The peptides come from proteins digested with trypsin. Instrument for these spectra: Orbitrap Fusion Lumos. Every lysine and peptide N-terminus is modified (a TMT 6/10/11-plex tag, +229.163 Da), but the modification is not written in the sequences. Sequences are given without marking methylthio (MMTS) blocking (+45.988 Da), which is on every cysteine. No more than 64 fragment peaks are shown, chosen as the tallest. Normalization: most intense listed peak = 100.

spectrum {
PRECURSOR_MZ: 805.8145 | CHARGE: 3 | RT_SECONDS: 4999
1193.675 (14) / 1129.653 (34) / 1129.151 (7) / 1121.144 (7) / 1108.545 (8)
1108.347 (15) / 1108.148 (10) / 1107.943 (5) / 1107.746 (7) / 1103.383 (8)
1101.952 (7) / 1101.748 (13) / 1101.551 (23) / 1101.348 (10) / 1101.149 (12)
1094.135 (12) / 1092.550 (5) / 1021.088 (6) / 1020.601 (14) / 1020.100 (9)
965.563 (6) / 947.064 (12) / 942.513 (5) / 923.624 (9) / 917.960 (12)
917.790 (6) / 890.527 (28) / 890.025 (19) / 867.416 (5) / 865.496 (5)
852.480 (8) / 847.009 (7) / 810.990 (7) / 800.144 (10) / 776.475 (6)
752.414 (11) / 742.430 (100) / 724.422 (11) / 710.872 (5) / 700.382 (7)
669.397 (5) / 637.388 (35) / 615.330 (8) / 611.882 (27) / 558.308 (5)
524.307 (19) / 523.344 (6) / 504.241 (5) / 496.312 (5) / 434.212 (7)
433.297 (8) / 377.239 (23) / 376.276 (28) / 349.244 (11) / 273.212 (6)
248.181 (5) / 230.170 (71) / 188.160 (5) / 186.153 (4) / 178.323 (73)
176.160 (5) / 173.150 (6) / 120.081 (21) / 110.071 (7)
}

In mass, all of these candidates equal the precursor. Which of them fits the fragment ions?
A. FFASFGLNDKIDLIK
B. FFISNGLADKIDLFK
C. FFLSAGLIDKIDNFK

C, FFLSAGLIDKIDNFK.

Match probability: 99%
Fragment matches: 376.276 = y1 | 523.344 = y2 | 752.414 = y4 | 865.496 = y5 | 611.882 = y6++ | 669.397 = y7++ | 810.990 = y10++ | 1020.100 = y14++ | 377.239 = b1 | 524.307 = b2 | 637.388 = b3 | 724.422 = b4 | 852.480 = b6 | 965.563 = b7 | 1193.675 = b9 | 890.025 = b12++ | 349.244 = a1 | 496.312 = a2 | 800.144 = parent-NH3+++ | 120.081 = imm. F | 230.170 = whole tag | 890.527 = b12++ isotope | 1020.601 = y14++ isotope